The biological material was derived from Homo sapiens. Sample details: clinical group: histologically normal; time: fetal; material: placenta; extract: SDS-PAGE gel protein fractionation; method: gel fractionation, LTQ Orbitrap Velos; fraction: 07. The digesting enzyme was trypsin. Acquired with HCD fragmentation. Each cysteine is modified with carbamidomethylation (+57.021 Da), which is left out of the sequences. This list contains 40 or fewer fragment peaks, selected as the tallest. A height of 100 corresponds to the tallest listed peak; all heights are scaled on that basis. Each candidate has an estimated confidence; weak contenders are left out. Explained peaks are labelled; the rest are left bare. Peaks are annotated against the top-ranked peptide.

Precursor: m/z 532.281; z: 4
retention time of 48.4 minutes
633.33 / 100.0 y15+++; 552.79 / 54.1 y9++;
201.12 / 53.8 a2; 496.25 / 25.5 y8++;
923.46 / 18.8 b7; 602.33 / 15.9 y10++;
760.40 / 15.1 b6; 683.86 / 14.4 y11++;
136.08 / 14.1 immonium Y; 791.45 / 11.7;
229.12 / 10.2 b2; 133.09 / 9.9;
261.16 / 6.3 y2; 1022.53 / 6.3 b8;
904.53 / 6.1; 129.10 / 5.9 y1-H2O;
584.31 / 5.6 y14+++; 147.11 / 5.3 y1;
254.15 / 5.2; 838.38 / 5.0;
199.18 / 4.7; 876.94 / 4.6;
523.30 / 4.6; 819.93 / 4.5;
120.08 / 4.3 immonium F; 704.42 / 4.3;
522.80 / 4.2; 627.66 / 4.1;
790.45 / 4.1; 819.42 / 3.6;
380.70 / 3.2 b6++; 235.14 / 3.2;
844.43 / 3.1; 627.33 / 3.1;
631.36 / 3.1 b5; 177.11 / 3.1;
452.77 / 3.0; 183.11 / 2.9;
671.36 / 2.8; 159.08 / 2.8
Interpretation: DLFRVEYVIGRYPQENK (confident, 99%)
Mods: none; Theoretical neutral mass: 2125.0956 Da; Cleavages seen: 9 of 16; Protein match: Coagulation factor XIII A chain (F13A1, P00488); Protein positions: 98-114; Organism: Homo sapiens